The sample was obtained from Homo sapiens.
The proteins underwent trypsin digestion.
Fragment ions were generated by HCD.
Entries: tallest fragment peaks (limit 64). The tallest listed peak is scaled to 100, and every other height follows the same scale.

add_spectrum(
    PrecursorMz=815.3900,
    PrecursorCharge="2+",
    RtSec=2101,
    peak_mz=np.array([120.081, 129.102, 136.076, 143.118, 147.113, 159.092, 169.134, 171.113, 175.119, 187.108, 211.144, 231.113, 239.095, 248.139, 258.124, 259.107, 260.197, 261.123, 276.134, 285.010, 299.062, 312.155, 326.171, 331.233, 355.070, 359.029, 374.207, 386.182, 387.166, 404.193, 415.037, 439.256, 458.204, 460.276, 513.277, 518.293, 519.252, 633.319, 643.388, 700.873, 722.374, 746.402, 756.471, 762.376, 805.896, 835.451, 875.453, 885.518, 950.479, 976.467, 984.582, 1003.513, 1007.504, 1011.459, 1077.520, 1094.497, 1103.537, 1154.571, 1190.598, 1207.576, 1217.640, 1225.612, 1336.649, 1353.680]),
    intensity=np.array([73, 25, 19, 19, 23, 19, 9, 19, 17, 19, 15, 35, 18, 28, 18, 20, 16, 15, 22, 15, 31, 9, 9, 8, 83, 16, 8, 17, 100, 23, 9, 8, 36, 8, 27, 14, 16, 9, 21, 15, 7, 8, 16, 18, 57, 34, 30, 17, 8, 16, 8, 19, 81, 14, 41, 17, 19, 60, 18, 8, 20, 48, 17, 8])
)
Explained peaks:
387.166 b3-17
1007.504 y9
120.081 Imm-F
1154.571 y10
805.896 precursor-18^2+
1225.612 y11
458.204 b4-17
835.451 y7
248.139 a2
129.102 y1-18
404.193 b3
147.113 y1
276.134 b2
259.107 b2-17
258.124 b2-18
386.182 b3-18
1336.649 y12-17
260.197 y2
331.233 y3
1353.680 y12
950.479 y8
460.276 y4
722.374 y6
What it could be:
1) QFQAFGDLFDEAIK isolated at M+1, probability 0.90
Modifications: none; Molecular formula: C76H109N17O23; Intensity explained: 49%; Bonds covered: 11 of 13; Protein's organism: Homo sapiens; Observed mass: 1628.765 Da (M+1 peak); Order not fixed by the main ion series: Q1-F2, F9-D10